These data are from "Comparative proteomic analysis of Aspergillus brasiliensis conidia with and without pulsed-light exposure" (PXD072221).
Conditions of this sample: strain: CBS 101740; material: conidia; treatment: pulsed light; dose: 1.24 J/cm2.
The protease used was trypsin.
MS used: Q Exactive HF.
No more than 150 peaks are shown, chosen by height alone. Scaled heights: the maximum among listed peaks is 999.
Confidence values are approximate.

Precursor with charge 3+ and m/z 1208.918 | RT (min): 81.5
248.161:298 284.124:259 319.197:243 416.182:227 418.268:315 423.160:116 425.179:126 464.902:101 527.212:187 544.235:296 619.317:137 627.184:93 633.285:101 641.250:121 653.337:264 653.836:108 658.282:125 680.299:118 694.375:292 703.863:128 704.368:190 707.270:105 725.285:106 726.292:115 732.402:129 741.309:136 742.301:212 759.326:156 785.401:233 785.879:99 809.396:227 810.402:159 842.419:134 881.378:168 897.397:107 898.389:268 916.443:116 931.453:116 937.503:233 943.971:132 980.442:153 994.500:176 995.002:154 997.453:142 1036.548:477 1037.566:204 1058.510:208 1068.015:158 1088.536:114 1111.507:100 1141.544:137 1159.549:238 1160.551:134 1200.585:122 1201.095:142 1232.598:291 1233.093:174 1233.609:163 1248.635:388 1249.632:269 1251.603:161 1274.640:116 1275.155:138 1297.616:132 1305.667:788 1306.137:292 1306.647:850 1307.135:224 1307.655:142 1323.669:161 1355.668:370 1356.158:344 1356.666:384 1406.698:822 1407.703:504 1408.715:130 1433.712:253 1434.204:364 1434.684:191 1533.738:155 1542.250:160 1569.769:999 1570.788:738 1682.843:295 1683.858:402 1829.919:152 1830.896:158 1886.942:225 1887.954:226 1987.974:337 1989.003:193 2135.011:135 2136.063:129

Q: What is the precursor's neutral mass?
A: 3623.732 Da, calculated as (m/z − 1.00728) × 3.

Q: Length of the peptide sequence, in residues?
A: Length: 33 residues.

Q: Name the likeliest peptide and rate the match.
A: ATENQNTGVVFSEIM[Oxidation]TGFIYTGPDVKDFEVATK [0.99]

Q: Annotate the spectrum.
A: 248.16 is y2, 284.12 is b3-H2O, 319.20 is y3, 416.18 is b4, 418.27 is y4, 527.21 is b5-NH3, 544.24 is b5, 641.25 is b6-NH3, 653.34 is y12²⁺, 653.84 is y12²⁺ isotope, 658.28 is b6, 694.38 is y6, 703.86 is y13²⁺, 704.37 is y13²⁺ isotope, 741.31 is b7-H2O, 742.30 is b7-NH3, 759.33 is b7, 785.40 is y14²⁺, 809.40 is y7, 810.40 is y7 isotope, 897.40 is b9-H2O, 898.39 is b9-NH3, 937.50 is y8, 943.97 is y17²⁺, 994.50 is y18²⁺, 995.00 is y18²⁺ isotope, 997.45 is b10-NH3, 1036.55 is y9, 1068.02 is y19²⁺, 1232.60 is y22²⁺, 1233.09 is y22²⁺ isotope, 1248.64 is y11, 1249.63 is y11 isotope, 1297.62 is y23-NH3²⁺, 1305.67 is y12, 1306.14 is y23²⁺, 1306.65 is y23²⁺ isotope, 1323.67 is y24-CH4SO²⁺, 1355.67 is y24²⁺, 1356.16 is y24²⁺ isotope, 1356.67 is y24²⁺ 2nd isotope, 1406.70 is y13, 1407.70 is y13 isotope, 1408.72 is y13 2nd isotope, 1433.71 is y26²⁺, 1434.20 is y26²⁺ isotope, 1569.77 is y14, 1682.84 is y15, 1683.86 is y15 isotope, 1829.92 is y16, 1886.94 is y17, 1887.95 is y17 isotope, 1987.97 is y18, 2135.01 is y19

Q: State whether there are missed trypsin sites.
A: 1 found, after K26.

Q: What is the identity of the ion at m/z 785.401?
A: Identity of m/z 785.401: y14²⁺ - the last 14 residues (YTGPDVKDFEVATK), charge 2+.

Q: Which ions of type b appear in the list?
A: b4, b5, b6 and b7.

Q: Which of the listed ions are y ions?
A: y2, y3, y4, y6, y7, y8, y9, y11, y12, y13, y14, y15, y16, y17, y18, y19, y22, y23, y24 and y26.